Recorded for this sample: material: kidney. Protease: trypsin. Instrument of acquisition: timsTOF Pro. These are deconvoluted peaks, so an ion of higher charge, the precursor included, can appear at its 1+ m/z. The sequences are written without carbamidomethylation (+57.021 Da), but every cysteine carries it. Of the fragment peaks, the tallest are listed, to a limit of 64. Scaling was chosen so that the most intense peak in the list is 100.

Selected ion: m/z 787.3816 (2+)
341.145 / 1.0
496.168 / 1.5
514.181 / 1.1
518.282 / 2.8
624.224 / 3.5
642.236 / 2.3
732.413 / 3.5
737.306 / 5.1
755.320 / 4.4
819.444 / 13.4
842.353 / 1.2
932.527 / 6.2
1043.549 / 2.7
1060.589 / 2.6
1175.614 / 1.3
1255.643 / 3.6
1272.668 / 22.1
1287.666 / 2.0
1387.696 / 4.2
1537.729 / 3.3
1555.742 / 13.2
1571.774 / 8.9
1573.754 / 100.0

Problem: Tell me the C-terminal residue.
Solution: Residue: lysine (K).

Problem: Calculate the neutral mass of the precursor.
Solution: That works out to 1572.749 Da: (m/z − 1.00728) × 2.

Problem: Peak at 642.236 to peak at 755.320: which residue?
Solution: For a gap of 113.084, the match is leucine or isoleucine (L/I), with residue mass 113.084.

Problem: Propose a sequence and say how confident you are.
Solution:
- EGDPDQLSK[hydroxyisobutyryl]EELK - 0.90

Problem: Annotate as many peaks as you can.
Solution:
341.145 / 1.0 int(PDQ)
496.168 / 1.5 b5-H2O
514.181 / 1.1 b5
518.282 / 2.8 y4
624.224 / 3.5 b6-H2O
642.236 / 2.3 b6
732.413 / 3.5 y5
737.306 / 5.1 b7-H2O
755.320 / 4.4 b7
819.444 / 13.4 y6
842.353 / 1.2 b8
932.527 / 6.2 y7
1043.549 / 2.7 ?
1060.589 / 2.6 y8
1175.614 / 1.3 y9
1255.643 / 3.6 y10-NH3
1272.668 / 22.1 y10
1287.666 / 2.0 ?
1387.696 / 4.2 y11
1537.729 / 3.3 ?
1555.742 / 13.2 ?
1571.774 / 8.9 ?
1573.754 / 100.0 parent

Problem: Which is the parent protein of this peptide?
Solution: Protein S100-G (S100g, P97816), residues 21 to 33.

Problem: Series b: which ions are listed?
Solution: b5, b6, b7 and b8.

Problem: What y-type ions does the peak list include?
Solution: y4, y5, y6, y7, y8, y9, y10 and y11.